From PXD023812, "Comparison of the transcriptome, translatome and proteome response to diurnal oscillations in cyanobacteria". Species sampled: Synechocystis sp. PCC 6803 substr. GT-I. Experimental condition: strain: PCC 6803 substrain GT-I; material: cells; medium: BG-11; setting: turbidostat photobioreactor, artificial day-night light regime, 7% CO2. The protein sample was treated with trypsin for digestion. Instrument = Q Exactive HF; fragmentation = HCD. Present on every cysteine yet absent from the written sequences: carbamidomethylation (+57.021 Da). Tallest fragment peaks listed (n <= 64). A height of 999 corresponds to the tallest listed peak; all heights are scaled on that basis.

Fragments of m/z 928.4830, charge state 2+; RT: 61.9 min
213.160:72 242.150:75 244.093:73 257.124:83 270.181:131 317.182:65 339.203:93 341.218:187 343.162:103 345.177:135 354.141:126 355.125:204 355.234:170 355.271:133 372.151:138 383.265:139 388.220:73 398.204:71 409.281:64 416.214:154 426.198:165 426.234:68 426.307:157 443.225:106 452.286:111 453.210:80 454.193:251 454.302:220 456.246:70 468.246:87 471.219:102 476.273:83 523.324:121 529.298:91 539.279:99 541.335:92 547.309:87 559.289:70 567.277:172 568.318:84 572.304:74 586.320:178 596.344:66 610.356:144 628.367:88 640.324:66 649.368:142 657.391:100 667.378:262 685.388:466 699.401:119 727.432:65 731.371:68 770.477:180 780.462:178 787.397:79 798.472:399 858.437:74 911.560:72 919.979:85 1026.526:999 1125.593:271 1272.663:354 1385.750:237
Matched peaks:
| m/z | ion |
|---|---|
| 244.093 | int GAD |
| 257.124 | b3 |
| 339.203 | int VPAA |
| 343.162 | int GADV |
| 354.141 | b4-H2O |
| 355.125 | b4-NH3 |
| 372.151 | b4 |
| 443.225 | a5 |
| 453.210 | b5-H2O |
| 454.193 | b5-NH3 |
| 468.246 | y4 |
| 471.219 | b5 |
| 539.279 | y5 |
| 559.289 | int PAAFTA |
| 567.277 | b6-NH3 |
| 640.324 | y6 |
| 731.371 | b7 |
| 787.397 | y7 |
| 858.437 | y8 |
| 1026.526 | y10 |
| 1125.593 | y11 |
| 1272.663 | y12 |
| 1385.750 | y13 |
Call: QGADVLFVPAAFTAYTGK
Chance of being right: 0.99
Chemical formula: C87H130N20O25
Share of listed intensity explained: 42%
Backbone bonds with an ion: 11 of 17
Source protein: Deaminated glutathione amidase (sll0601, P55175)
Protein's organism: Synechocystis sp.
Order taken from the database: Q1-A3, P9-A10, Y15-K18